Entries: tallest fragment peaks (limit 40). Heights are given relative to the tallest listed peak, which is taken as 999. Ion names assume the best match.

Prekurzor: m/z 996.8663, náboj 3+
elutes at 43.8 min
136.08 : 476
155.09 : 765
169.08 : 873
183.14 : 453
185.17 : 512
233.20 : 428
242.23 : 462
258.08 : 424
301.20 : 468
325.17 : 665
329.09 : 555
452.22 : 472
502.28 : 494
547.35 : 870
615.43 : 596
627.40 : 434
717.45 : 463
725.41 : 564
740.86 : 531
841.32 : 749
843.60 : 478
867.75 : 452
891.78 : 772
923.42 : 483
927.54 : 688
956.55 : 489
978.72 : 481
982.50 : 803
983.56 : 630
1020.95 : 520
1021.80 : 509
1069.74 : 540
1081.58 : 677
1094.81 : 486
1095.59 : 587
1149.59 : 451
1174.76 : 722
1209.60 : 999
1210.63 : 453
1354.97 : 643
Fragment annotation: 502.28: y4; 615.43: y5 +L; 843.60: y7 +DI; 956.55: y8 +L; 1069.74: y9 +L; 1354.97: y12 +GLD; 452.22: b4; 725.41: b7 +LGC; 982.50: b10 +AAD; 1081.58: b11 +V; 1209.60: b12 +Q; 547.35: b5-H2O; 983.56: b10 iso1; 1210.63: b12 iso1
Interpretation: (+43.01)-AHVTLGCAADVQPVQTGLDLLDILQQVK
Reliability: 0.35
Precursor neutral mass: 2987.577 Da

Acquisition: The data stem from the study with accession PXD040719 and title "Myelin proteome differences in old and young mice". The sample was taken from Mus musculus. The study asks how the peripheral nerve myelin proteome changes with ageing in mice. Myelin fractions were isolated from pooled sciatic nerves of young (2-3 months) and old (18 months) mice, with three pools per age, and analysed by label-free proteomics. Myelin isolated by sucrose gradient ultracentrifugation; SDS/DTT lysis, iodoacetamide alkylation, acetone precipitation, LysC/trypsin digestion, HLB desalting; nanoAcquity C18 nanoLC with Orbitrap Fusion Lumos, label-free DDA, MaxQuant iBAQ. Recorded for this sample: strain: C57BL/6J; material: sciatic nerve myelin fraction (pooled nerves); extract: myelin isolated by sucrose gradient ultracentrifugation. The digesting enzyme was trypsin. Instrument used: Orbitrap Fusion Lumos. Fragmentation used: HCD. MS2 resolution: low (0.5 m/z tolerance).